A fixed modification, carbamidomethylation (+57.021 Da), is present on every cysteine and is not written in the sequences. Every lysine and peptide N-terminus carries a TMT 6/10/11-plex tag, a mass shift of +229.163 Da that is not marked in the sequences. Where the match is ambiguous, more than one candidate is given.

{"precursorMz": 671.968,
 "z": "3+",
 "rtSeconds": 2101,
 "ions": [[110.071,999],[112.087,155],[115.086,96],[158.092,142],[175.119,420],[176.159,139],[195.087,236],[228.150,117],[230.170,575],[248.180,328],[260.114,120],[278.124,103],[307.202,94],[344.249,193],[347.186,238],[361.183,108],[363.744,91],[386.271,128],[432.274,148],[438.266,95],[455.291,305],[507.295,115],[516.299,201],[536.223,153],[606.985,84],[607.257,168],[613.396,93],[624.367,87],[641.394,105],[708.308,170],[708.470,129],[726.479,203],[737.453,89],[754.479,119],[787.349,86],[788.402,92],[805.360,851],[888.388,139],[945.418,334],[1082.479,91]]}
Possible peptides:
1. RS[Phospho]PALHGT[Phospho]PTAGCGSR [secure]
Mods: phosphorylation on S2 and phosphorylation on T8
Monoisotopic mass: 2012.8856 Da
Intensity explained: 62%
Protein match: Structure-specific endonuclease subunit SLX4 (SLX4, Q8IY92)
Residues: 583-598
Species: Homo sapiens
Order not shown by the fragments: S2-A4, L5-T8, G12-S15
Ion assignments:
110.071,H immonium
805.360,y(8)
230.170,tag ion
175.119,y(1)
945.418,y(10)-H3PO4
455.291,b(2)-H3PO4
195.087,internal-HG
708.308,y(7)
607.257,y(6)
112.087,R-NH3 immonium
536.223,y(5)
158.092,y(1)-NH3
386.271,b(1)
228.150,b(2)-H3PO4++
361.183,b(4)++
1082.479,y(11)-H3PO4
787.349,y(8)-H2O

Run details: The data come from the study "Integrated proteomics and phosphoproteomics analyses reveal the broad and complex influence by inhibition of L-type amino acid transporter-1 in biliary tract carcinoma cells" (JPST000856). The sample analysed here came from Homo sapiens. The sample: strain: KKU-100; material: biliary tract cancer cells; extract: IMAC phosphopeptide enrichment. The proteins were cleaved with trypsin. Instrument used: Q Exactive.